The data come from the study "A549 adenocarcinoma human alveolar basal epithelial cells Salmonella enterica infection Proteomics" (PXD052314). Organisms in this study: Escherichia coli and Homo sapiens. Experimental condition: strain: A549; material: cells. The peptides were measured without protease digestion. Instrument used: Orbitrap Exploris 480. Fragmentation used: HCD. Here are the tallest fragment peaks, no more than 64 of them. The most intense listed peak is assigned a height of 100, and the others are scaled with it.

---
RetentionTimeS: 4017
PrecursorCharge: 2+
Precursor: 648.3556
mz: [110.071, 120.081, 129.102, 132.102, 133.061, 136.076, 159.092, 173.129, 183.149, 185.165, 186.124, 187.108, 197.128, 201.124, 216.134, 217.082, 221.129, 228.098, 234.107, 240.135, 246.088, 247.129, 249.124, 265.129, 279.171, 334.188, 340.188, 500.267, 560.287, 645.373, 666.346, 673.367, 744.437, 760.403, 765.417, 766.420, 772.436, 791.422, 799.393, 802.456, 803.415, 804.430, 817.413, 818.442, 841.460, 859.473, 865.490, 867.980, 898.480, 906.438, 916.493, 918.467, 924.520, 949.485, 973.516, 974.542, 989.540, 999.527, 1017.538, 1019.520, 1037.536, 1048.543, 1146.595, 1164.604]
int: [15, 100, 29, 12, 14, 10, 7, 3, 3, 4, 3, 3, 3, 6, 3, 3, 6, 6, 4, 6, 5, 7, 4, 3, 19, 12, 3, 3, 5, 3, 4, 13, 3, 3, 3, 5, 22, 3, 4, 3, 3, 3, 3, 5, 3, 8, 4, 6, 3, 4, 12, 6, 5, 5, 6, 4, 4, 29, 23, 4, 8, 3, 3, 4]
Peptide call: PVHPELVSGTFL, near certain
Backbone bonds with an ion: 9 of 11; Source protein: DNA replication licensing factor MCM6 (MCM6, Q14566); Organism: Homo sapiens; Measured neutral mass: 1294.697 Da; Order not fixed by the main ion series: P1-V2, P4-E5
Ion assignments:
- 110.07: immonium H
- 120.08: immonium F
- 132.10: y1
- 187.11: internal VS
- 197.13: b2
- 221.13: internal TF-CO
- 249.12: internal TF
- 279.17: y2
- 334.19: b3
- 340.19: internal PEL
- 500.27: b10-H2O(2+)
- 560.29: b5
- 645.37: a6
- 673.37: b6
- 744.44: a7
- 772.44: b7
- 841.46: b8-H2O
- 859.47: b8
- 898.48: b9-H2O
- 916.49: b9
- 989.54: a10
- 999.53: b10-H2O
- 1017.54: b10
- 1146.60: b11-H2O
- 1164.60: b11